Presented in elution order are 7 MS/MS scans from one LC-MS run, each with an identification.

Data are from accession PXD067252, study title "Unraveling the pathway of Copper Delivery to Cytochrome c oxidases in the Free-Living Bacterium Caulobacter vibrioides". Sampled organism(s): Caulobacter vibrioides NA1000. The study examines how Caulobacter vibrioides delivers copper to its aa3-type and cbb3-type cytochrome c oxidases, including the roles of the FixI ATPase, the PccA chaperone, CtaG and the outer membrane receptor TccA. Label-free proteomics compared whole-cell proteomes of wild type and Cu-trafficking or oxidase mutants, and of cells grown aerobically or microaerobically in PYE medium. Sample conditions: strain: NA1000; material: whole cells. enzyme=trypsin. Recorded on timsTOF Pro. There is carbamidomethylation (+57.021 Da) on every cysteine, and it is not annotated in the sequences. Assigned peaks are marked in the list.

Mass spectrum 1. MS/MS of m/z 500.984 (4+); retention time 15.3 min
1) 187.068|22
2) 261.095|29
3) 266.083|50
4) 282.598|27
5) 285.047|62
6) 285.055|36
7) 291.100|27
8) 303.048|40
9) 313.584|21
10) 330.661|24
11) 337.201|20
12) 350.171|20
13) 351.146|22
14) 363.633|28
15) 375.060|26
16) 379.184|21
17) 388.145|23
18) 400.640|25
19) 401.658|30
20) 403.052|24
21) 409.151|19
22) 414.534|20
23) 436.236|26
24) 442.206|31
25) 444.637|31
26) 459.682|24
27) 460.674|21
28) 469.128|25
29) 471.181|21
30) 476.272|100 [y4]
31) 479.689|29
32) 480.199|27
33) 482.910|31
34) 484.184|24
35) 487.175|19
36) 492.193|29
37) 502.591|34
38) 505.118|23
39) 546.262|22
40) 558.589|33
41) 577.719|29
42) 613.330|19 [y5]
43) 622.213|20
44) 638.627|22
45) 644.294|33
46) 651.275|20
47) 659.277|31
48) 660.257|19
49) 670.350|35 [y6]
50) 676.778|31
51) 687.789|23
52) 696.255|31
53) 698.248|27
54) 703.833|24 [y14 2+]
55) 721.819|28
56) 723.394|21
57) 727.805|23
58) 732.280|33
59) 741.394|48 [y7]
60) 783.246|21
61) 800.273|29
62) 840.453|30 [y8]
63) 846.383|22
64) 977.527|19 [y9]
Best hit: AEQHEGGEADHVAGHIESK
Assignment confidence: probable
Could also be: none

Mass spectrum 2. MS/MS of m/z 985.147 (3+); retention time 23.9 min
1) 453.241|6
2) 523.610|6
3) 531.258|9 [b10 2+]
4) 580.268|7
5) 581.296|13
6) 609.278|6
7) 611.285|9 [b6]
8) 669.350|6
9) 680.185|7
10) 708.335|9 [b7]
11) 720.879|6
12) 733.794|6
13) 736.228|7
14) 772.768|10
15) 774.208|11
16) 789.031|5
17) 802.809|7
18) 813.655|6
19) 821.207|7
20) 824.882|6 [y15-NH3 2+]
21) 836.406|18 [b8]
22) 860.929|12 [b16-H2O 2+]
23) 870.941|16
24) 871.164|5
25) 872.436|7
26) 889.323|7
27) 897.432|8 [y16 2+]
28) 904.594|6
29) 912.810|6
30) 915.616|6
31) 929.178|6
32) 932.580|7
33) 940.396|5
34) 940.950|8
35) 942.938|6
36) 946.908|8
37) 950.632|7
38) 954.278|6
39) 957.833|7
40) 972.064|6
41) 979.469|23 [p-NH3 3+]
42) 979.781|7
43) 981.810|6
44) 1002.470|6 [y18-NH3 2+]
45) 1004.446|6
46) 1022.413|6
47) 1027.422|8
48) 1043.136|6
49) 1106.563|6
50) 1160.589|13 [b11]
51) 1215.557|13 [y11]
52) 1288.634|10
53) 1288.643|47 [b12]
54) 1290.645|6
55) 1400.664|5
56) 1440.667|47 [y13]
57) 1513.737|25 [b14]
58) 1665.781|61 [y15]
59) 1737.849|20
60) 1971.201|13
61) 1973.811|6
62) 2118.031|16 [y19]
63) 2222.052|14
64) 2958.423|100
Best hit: GGDRPQPQPQVQPQPQPEQQGGSGWNR
Assignment confidence: probable
Could also be: none

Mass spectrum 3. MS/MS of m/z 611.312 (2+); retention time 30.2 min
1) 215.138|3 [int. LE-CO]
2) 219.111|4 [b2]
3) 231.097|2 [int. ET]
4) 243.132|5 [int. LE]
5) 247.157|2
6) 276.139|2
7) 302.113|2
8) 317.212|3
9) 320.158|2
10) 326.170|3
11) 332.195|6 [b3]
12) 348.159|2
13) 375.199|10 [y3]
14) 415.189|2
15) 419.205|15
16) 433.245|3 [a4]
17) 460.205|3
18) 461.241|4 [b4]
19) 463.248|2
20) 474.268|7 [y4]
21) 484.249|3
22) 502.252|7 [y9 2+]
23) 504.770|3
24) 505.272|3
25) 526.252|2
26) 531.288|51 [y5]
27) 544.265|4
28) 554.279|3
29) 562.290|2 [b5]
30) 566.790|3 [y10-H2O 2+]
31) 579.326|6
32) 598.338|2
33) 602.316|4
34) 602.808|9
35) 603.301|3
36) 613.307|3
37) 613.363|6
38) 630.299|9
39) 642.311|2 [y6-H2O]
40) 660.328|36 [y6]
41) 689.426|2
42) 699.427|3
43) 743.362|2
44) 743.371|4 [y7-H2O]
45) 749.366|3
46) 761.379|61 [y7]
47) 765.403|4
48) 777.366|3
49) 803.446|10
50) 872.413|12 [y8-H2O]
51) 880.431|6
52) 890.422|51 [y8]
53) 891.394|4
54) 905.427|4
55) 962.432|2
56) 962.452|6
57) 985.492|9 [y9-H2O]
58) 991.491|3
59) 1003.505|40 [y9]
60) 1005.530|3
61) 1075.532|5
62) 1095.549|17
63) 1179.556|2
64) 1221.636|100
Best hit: AFLETEGVEAR
Assignment confidence: secure
Could also be: none

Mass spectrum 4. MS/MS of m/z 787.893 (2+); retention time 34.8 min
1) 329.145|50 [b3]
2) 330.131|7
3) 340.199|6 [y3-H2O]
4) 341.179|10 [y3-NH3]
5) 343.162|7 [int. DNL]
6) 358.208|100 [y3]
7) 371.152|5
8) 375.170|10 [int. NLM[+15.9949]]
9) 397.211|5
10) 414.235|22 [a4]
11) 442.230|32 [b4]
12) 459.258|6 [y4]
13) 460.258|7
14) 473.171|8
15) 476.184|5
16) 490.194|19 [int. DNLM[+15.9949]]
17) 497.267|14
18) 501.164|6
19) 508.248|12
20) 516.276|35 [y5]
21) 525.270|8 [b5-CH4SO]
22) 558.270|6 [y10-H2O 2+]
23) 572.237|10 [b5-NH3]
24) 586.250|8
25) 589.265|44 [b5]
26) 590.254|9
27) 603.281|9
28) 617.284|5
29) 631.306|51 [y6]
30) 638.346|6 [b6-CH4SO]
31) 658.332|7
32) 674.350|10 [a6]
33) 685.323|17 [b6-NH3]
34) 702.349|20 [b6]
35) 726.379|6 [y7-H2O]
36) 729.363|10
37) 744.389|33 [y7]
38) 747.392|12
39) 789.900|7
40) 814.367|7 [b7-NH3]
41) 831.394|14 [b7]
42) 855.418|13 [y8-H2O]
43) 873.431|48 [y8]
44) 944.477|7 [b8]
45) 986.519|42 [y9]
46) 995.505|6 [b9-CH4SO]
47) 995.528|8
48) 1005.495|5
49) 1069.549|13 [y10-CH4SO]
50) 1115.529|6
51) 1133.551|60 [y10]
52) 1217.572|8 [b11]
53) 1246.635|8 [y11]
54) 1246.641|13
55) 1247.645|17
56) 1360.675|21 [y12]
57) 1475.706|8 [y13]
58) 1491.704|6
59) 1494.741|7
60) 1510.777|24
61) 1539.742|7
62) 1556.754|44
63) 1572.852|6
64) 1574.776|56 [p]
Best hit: VDNLM[+15.9949]IELDGTPNK
Assignment confidence: secure
Could also be: none

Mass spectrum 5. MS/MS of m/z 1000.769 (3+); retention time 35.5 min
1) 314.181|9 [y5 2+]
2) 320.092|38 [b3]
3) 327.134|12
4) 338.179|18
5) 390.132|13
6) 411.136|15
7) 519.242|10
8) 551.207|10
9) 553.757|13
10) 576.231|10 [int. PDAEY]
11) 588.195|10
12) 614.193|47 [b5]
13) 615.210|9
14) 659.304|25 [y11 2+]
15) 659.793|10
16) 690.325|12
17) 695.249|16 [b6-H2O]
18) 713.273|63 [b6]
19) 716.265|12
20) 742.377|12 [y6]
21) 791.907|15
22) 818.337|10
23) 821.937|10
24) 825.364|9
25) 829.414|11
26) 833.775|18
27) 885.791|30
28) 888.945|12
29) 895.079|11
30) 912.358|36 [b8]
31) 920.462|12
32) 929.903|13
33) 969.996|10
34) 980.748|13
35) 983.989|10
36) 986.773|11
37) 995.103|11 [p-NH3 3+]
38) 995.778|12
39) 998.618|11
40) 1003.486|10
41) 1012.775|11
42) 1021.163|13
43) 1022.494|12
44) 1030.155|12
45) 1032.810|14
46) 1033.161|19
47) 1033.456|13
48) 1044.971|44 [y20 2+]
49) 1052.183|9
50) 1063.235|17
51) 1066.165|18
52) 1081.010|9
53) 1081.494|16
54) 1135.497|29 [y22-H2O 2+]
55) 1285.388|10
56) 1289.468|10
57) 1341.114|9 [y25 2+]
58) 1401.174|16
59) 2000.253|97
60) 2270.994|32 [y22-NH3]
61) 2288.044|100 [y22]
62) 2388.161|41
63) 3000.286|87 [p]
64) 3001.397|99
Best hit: DGM[+15.9949]MYVQAGGGIVADSDPDAEYDETLHK
Assignment confidence: probable
Could also be: none

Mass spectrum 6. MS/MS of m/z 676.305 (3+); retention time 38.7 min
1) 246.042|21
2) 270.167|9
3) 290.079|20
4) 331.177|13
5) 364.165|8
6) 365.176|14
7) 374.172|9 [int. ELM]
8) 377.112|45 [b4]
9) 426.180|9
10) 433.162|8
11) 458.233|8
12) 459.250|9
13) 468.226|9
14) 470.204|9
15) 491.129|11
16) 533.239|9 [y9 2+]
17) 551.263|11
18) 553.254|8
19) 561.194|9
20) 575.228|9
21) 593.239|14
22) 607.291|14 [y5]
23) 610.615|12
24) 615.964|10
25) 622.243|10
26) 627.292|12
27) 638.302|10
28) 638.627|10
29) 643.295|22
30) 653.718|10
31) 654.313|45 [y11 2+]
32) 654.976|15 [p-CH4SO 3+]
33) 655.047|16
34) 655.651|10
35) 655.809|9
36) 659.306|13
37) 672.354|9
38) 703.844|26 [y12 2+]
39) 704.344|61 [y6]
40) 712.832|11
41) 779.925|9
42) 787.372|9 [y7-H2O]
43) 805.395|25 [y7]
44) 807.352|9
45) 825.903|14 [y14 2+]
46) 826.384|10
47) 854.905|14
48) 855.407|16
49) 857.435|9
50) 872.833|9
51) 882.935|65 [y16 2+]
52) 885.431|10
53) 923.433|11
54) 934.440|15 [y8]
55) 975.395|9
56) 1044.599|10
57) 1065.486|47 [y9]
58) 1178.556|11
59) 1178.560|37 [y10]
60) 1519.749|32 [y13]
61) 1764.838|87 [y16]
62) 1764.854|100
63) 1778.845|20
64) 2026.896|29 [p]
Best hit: DM[+15.9949]GGMLVELMETPKDAHH
Assignment confidence: secure
Could also be: none

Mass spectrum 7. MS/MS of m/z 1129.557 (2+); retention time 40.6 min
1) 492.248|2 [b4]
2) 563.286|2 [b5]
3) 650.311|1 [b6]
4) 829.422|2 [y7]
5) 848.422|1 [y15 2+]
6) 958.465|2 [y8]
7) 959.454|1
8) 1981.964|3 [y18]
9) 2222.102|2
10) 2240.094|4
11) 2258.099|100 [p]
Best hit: LYNTASSSYVTLEHLSDMVK
Assignment confidence: probable
Could also be: none